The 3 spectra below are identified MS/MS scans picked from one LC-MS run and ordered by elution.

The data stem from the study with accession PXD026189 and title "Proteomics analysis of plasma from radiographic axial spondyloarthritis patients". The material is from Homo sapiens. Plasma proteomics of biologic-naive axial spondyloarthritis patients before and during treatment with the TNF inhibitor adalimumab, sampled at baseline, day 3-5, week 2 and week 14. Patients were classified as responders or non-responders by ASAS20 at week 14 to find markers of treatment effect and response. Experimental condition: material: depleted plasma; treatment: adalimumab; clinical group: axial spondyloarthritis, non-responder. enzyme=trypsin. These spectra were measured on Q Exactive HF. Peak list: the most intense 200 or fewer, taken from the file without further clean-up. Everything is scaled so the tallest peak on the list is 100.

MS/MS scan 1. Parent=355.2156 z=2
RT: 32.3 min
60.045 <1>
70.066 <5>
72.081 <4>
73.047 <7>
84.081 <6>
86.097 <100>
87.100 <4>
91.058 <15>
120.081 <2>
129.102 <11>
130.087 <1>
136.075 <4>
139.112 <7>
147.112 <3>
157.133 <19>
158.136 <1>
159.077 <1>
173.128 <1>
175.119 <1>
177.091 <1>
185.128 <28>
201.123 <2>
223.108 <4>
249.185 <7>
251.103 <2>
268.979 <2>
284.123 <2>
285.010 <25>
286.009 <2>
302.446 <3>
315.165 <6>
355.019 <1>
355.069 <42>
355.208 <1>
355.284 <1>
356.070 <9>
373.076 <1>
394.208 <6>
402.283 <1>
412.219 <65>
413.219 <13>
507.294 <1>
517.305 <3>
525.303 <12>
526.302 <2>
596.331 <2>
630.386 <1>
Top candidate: LAIPE[Dehydrated]GK 85%
Calculated mass: 708.4170 Da
Explained intensity: 65%
Residues the ladder does not order: L1-A2, E5-G6
Assignments:
m/z 147.112: y1
m/z 315.165: y3
m/z 412.219: y4
m/z 525.303: y5
m/z 185.128: b2
m/z 129.102: y1-H2O
m/z 130.087: y1-NH3
m/z 394.208: y4-H2O
m/z 507.294: y5-H2O
m/z 157.133: a2
m/z 70.066: imm. P
m/z 84.081: imm. K-NH3
m/z 86.097: imm. L/I
m/z 87.100: imm. L/I iso1
m/z 158.136: a2 iso1
m/z 413.219: y4 iso1
m/z 526.302: y5 iso1

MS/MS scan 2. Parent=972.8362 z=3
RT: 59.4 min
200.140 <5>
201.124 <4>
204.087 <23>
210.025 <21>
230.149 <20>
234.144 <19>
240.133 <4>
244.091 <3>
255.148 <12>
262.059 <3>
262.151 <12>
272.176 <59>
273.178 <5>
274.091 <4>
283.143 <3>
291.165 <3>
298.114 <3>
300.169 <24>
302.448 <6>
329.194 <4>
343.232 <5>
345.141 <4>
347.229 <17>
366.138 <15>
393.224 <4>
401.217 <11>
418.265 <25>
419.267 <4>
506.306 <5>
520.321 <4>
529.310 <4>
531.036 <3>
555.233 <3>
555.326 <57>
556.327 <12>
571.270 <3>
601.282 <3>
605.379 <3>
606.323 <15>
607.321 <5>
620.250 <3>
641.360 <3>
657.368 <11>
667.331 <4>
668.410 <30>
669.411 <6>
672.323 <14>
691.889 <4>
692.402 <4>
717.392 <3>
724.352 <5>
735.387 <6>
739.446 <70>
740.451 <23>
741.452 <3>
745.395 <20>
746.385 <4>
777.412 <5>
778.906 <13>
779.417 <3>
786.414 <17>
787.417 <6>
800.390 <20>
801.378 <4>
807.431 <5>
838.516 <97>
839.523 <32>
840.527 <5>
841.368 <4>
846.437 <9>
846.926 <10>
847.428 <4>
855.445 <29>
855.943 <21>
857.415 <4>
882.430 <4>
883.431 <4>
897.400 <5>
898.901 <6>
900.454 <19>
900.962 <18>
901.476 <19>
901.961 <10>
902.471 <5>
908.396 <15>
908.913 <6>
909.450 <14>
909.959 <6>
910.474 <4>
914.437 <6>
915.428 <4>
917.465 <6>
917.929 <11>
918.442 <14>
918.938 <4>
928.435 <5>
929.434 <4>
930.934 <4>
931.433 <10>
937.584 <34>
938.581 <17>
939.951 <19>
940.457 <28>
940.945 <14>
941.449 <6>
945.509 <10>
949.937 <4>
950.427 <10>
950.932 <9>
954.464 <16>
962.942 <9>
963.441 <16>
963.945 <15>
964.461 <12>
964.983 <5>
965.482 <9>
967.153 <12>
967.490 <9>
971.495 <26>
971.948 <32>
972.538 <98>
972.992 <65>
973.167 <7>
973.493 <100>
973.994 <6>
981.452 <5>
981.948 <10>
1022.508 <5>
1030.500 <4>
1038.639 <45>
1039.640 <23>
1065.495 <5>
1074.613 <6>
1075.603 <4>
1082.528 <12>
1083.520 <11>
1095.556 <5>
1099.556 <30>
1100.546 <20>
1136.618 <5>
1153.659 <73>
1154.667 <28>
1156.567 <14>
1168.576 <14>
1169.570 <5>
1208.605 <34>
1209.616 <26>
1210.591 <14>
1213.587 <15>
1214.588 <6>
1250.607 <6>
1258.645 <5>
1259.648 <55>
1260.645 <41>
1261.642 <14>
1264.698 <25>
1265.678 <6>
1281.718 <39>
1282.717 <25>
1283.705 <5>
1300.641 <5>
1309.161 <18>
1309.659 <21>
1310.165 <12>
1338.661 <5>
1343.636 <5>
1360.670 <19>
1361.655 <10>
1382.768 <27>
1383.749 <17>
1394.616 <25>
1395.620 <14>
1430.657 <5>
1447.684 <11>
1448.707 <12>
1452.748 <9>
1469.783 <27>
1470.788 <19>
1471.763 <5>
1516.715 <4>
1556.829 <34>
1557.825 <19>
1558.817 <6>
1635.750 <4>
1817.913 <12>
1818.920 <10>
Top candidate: WITKQQ[Deamidated]NAQGGFSSTQDTVVALHALSK 85%; alternatively WITKQ[Deamidated]QNAQGGFSSTQDTVVALHALSK 5%; alternatively WITKQQN[Deamidated]AQGGFSSTQDTVVALHALSK 5%
Calculated mass: 2915.4777 Da
Explained intensity: 53%
Residues the ladder does not order: W1-I2, A8-Q9, S26-K27
Assignments for the first candidate:
m/z 234.144: y2
m/z 347.229: y3
m/z 418.265: y4
m/z 555.326: y5
m/z 668.410: y6
m/z 739.446: y7
m/z 838.516: y8
m/z 937.584: y9
m/z 1038.639: y10
m/z 1153.659: y11
m/z 1281.718: y12
m/z 641.360: y12++
m/z 1382.768: y13
m/z 691.889: y13++
m/z 1469.783: y14
m/z 735.387: y14++
m/z 1556.829: y15
m/z 778.906: y15++
m/z 1817.913: y18
m/z 1258.645: y24++
m/z 1309.161: y25++
m/z 300.169: b2
m/z 401.217: b3
m/z 529.310: b4
m/z 657.368: b5
m/z 329.194: b5++
m/z 786.414: b6
m/z 900.454: b7
m/z 1099.556: b9
m/z 1156.567: b10
m/z 1213.587: b11
m/z 1360.670: b12
m/z 1447.684: b13
m/z 724.352: b13++
m/z 1635.750: b15
m/z 882.430: b16++
m/z 939.951: b17++
m/z 201.124: y4-NH3++
m/z 1136.618: y11-NH3
m/z 1264.698: y12-NH3
m/z 1452.748: y14-NH3
m/z 964.983: y19-NH3++
m/z 1300.641: y25-NH3++
m/z 954.464: b8-NH3
m/z 1082.528: b9-NH3
m/z 1343.636: b12-NH3
m/z 672.323: b12-NH3++
m/z 1430.657: b13-NH3
m/z 1516.715: b14-H2O
m/z 930.934: b17-H2O++
m/z 931.433: b17-NH3++
m/z 981.452: b18-H2O++
m/z 981.948: b18-NH3++
m/z 272.176: a2
m/z 967.153: parent-NH3+++
m/z 230.149: int(TK)
m/z 244.091: int(Q[Deamidated]N)
m/z 343.232: int(ITK)
m/z 345.141: int(TQD)
m/z 393.224: int(ALHA)
m/z 273.178: a2 iso1
m/z 419.267: y4 iso1
m/z 556.327: y5 iso1
m/z 669.411: y6 iso1
m/z 740.451: y7 iso1
m/z 741.452: y7 iso2
m/z 787.417: b6 iso1
m/z 839.523: y8 iso1
m/z 840.527: y8 iso2
m/z 938.581: y9 iso1
m/z 940.457: b17++ iso1
m/z 965.482: y19-NH3++ iso1
m/z 967.490: parent-NH3+++ iso1
m/z 1039.640: y10 iso1
m/z 1154.667: y11 iso1
m/z 1214.588: b11 iso1
m/z 1282.717: y12 iso1
m/z 1309.659: y25++ iso1
m/z 1310.165: y25++ iso2
m/z 1470.788: y14 iso1
m/z 1557.825: y15 iso1
m/z 1558.817: y15 iso2
m/z 1818.920: y18 iso1

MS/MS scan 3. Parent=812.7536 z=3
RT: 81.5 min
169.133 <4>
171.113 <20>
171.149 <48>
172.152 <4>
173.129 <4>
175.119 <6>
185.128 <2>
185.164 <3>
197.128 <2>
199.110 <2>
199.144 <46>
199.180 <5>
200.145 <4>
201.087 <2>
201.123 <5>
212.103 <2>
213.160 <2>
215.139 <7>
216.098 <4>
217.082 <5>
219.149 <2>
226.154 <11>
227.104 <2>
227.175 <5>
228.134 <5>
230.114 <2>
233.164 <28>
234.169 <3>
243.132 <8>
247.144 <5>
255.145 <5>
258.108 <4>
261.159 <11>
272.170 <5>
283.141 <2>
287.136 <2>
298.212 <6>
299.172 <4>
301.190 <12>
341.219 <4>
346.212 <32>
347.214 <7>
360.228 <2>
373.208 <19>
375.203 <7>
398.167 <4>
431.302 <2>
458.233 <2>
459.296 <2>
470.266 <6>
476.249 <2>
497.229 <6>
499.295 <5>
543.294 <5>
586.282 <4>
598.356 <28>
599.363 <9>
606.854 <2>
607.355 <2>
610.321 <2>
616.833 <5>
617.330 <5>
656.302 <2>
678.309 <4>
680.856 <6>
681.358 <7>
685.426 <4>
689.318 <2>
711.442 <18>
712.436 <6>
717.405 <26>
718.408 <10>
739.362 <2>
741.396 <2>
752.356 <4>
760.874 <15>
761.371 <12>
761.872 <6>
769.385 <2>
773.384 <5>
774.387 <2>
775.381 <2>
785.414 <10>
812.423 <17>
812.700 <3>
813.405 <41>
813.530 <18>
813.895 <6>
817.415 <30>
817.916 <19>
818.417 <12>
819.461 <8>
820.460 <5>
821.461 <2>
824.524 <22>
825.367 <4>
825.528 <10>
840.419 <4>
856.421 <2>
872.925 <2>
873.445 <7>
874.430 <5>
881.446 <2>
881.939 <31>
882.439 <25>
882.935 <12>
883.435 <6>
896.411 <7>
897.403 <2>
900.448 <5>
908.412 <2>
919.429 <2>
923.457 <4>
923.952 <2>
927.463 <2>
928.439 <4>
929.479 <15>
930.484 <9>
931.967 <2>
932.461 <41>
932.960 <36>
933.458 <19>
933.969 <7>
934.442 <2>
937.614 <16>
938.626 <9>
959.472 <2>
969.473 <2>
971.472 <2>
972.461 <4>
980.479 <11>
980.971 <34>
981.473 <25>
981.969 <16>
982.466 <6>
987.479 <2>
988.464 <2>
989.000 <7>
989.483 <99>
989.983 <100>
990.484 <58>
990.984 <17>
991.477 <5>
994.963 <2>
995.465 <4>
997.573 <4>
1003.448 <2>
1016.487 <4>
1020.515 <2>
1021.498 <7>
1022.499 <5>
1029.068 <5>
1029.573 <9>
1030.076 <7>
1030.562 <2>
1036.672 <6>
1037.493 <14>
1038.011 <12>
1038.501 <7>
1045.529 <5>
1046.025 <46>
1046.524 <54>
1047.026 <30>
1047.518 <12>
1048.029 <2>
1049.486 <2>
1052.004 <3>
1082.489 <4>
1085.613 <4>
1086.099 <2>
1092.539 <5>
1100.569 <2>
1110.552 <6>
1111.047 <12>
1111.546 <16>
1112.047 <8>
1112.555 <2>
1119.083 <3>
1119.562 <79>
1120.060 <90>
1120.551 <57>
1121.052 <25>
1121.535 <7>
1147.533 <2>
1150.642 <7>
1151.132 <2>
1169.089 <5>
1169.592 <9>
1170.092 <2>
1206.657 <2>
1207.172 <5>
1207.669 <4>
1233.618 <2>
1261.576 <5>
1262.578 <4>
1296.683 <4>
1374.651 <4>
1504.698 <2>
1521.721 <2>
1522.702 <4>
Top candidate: VVFLNTQ[Deamidated]LC[Carbamidomethyl]QFRPDAFGGLPR 99%
Calculated mass: 2435.2420 Da
Explained intensity: 66%
Residues the ladder does not order: P13-D14, A15-F16, G17-L19
Assignments:
m/z 175.119: y1
m/z 272.170: y2
m/z 499.295: y5
m/z 717.405: y7
m/z 929.479: y9
m/z 543.294: y10++
m/z 616.833: y11++
m/z 680.856: y12++
m/z 760.874: y13++
m/z 817.415: y14++
m/z 881.939: y15++
m/z 932.461: y16++
m/z 989.483: y17++
m/z 1046.025: y18++
m/z 1119.562: y19++
m/z 1169.089: y20++
m/z 199.144: b2
m/z 346.212: b3
m/z 459.296: b4
m/z 969.473: b16++
m/z 255.145: y2-NH3
m/z 752.356: y13-NH3++
m/z 872.925: y15-H2O++
m/z 923.457: y16-H2O++
m/z 980.479: y17-H2O++
m/z 980.971: y17-NH3++
m/z 1110.552: y19-H2O++
m/z 1111.047: y19-NH3++
m/z 785.414: b7-H2O
m/z 989.000: b17-H2O++
m/z 171.149: a2
m/z 431.302: a4
m/z 171.113: int(GL)
m/z 215.139: int(Q[Deamidated]L-CO)
m/z 216.098: int(NT)
m/z 219.149: int(VF-CO)
m/z 228.134: int(LN)
m/z 233.164: int(FL-CO)
m/z 243.132: int(Q[Deamidated]L)
m/z 247.144: int(VF)
m/z 261.159: int(FL)
m/z 360.228: int(VFL)
m/z 375.203: int(FLN)
m/z 476.249: int(FLNT)
m/z 172.152: a2 iso1
m/z 200.145: b2 iso1
m/z 234.169: int(FL-CO) iso1
m/z 347.214: b3 iso1
m/z 617.330: y11++ iso1
m/z 681.358: y12++ iso1
m/z 718.408: y7 iso1
m/z 761.371: y13++ iso1
m/z 761.872: y13++ iso2
m/z 817.916: y14++ iso1
m/z 818.417: y14++ iso2
m/z 882.439: y15++ iso1
m/z 882.935: y15++ iso2
m/z 883.435: y15++ iso3
m/z 923.952: y16-H2O++ iso1
m/z 930.484: y9 iso1
m/z 932.960: y16++ iso1
m/z 933.458: y16++ iso2
m/z 933.969: y16++ iso3
m/z 981.473: y17-NH3++ iso1
m/z 981.969: y17-NH3++ iso2
m/z 982.466: y17-NH3++ iso3
m/z 989.983: y17++ iso1
m/z 990.484: y17++ iso2
m/z 990.984: y17++ iso3
m/z 1046.524: y18++ iso1
m/z 1047.026: y18++ iso2
m/z 1047.518: y18++ iso3
m/z 1111.546: y19-NH3++ iso1
m/z 1112.047: y19-NH3++ iso2
m/z 1112.555: y19-NH3++ iso3
m/z 1120.060: y19++ iso1
m/z 1169.592: y20++ iso1
m/z 1170.092: y20++ iso2